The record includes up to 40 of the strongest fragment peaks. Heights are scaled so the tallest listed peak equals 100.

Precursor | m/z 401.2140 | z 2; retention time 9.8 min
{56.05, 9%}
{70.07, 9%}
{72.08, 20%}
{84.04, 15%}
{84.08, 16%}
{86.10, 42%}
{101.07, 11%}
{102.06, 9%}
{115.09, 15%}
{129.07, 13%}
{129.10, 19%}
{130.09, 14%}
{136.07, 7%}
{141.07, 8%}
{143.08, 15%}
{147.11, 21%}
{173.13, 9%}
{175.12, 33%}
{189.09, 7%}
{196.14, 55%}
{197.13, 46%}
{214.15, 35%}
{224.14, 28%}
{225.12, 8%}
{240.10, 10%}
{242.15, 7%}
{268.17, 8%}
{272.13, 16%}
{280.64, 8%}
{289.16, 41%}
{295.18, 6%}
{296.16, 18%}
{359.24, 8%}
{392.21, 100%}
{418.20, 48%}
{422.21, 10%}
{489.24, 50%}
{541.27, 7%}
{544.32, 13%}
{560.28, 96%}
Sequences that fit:
#1 QLAAENR (prob. 99%)
Elemental formula: C32H56N12O12; Error: -0.8 ppm; Intensity explained: 66%; Cleavages seen: 5 of 6; Source protein: Myosin-9 (MYH9, F1MQ37); Position in protein: 861-867; Organism: Bos taurus; Measured neutral mass: 800.413 Da; Order not fixed by the main ion series: Q1-L2
Assigned peaks:
- y1, 175.12
- y2, 289.16
- y3, 418.20
- y4, 489.24
- y5, 560.28
- y5 2+, 280.64
- b2, 242.15
- y2-NH3, 272.13
- b2-H2O, 224.14
- b2-NH3, 225.12
- b3-H2O, 295.18
- b3-NH3, 296.16
- a1, 101.07
- a2, 214.15
- precursor-H2O 2+, 392.21
- internal AA-CO, 115.09
- internal AA, 143.08
- Imm-E-H2O, 84.04
- Imm-L/I, 86.10
- Imm-E, 102.06

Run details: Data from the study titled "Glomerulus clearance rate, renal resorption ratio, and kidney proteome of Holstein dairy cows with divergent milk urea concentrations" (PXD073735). In terms of species, the sample is from Bos taurus. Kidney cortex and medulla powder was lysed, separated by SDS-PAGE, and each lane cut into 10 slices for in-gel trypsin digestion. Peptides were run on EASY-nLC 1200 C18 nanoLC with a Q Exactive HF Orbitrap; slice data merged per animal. Conditions of this sample: strain: German Holstein; material: kidney cortex and medulla; medium: total mixed ration, 15% crude protein. Enzyme used for proteolysis: trypsin. The peptides were measured on Q Exactive HF.